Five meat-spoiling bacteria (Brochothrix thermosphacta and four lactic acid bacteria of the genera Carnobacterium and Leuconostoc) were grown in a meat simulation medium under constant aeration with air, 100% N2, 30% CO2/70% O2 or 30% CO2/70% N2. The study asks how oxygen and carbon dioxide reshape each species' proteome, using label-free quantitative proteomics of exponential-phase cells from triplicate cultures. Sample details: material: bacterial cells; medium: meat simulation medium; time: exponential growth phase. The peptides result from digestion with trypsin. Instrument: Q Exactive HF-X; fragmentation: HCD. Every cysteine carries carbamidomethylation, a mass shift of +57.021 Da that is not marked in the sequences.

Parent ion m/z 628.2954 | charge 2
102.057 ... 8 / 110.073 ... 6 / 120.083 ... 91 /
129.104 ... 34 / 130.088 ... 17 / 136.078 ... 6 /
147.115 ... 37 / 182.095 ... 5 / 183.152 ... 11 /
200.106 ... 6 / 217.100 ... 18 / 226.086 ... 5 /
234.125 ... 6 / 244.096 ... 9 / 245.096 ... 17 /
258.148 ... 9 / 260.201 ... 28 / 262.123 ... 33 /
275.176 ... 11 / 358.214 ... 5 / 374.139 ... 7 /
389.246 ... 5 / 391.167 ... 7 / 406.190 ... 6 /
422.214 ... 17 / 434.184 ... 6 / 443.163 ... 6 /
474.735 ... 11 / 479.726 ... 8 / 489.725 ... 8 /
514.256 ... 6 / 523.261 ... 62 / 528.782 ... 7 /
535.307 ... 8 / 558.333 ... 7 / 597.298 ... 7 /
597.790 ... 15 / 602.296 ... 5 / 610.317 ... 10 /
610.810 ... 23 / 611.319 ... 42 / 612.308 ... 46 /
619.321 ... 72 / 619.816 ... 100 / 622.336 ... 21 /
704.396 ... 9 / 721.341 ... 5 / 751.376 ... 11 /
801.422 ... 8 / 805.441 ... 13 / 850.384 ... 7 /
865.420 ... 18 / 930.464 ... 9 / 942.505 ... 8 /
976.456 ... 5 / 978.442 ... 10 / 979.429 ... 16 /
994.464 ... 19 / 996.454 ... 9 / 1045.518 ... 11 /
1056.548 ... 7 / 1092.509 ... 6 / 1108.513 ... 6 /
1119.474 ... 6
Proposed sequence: FNENESLM[Oxidation]QK
P(correct): 0.99
Precursor mass error: +16.9 ppm
Intensity explained: 38%
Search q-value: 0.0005
Source protein: ATP-dependent Clp protease ATP-binding subunit ClpX (clpX, A0A1D2K6L5)
Measured neutral mass: 1254.576 Da
Residues the ladder does not order: S6-L7
Fragment matches:
147.12	y(1)
275.18	y(2)
422.21	y(3)
622.34	y(5)
751.38	y(6)
865.42	y(7)
994.46	y(8)
1108.51	y(9)
262.12	b(2)
391.17	b(3)
129.10	y(1)-H2O
130.09	y(1)-NH3
258.15	y(2)-NH3
358.21	y(3)-CH4SO
558.33	y(5)-CH4SO
801.42	y(7)-CH4SO
930.46	y(8)-CH4SO
976.46	y(8)-H2O
245.10	b(2)-NH3
374.14	b(3)-NH3
234.13	a(2)
102.06	imm E
120.08	imm F